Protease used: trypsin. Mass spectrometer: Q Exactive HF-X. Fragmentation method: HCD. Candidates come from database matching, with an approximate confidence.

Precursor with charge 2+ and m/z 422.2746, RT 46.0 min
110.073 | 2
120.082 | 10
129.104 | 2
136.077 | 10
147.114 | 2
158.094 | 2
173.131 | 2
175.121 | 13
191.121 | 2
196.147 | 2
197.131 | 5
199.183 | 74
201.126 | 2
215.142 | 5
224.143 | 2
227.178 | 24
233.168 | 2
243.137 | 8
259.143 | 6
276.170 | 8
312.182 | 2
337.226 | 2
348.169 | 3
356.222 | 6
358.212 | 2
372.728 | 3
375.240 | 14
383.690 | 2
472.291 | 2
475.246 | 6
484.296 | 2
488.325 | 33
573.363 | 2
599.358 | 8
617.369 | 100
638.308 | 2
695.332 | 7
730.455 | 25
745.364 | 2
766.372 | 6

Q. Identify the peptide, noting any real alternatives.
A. LLELVTR, 99%

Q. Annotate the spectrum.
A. 617.369 (y5), 199.183 (a2), 488.325 (y4), 730.455 (y6), 227.178 (b2), 375.240 (y3), 175.121 (y1), 243.137 (int(LE)), 599.358 (y5-H2O), 276.170 (y2), 259.143 (y2-NH3), 356.222 (b3), 215.142 (int(LE-CO)), 358.212 (y3-NH3), 201.126 (int(VT)), 173.131 (int(VT-CO)), 158.094 (y1-NH3)

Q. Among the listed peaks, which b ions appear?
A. b2 and b3.

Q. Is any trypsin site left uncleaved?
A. Zero.

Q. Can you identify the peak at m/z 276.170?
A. m/z 276.170: y2, the last 2 residues (TR), charge 1+.

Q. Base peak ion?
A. m/z: 617.369 | Ion: y5 | Description: the last 5 residues (ELVTR), charge 1+